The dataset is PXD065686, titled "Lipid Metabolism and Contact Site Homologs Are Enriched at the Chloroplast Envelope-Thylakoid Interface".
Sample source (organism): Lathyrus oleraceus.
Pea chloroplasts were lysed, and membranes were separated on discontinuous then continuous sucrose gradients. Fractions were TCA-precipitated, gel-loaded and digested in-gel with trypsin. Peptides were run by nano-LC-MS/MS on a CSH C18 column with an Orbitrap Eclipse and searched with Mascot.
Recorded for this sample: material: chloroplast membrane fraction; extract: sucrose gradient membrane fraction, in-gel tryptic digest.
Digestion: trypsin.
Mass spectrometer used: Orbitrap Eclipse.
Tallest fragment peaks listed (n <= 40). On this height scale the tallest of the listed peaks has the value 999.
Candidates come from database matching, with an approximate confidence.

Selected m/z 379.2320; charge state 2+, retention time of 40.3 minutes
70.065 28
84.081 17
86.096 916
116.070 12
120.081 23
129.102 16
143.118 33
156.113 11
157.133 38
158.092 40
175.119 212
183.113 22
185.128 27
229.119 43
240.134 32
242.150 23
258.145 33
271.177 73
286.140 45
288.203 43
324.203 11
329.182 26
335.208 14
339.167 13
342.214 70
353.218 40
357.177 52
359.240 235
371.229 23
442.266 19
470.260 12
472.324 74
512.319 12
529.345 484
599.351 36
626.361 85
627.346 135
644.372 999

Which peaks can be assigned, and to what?
y1 +R	175.119
y2 +L	288.203
y3 +A	359.240
y4 +L	472.324
y5 +G	529.345
y6 +D	644.372
b2 +ID	229.119
b3 +G	286.140
b5 +LA	470.260
y1-NH3	158.092
y2-NH3	271.177
y3-NH3	342.214
y5-NH3	512.319
y6-H2O	626.361
y6-NH3	627.346
a3	258.145
a5	442.266
LA-CO internal	157.133
LA internal	185.128
GLA internal	242.150
DGLA internal	357.177
imm(L/I)	86.096

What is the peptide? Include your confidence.
IDGLALR
Est. probability: 0.99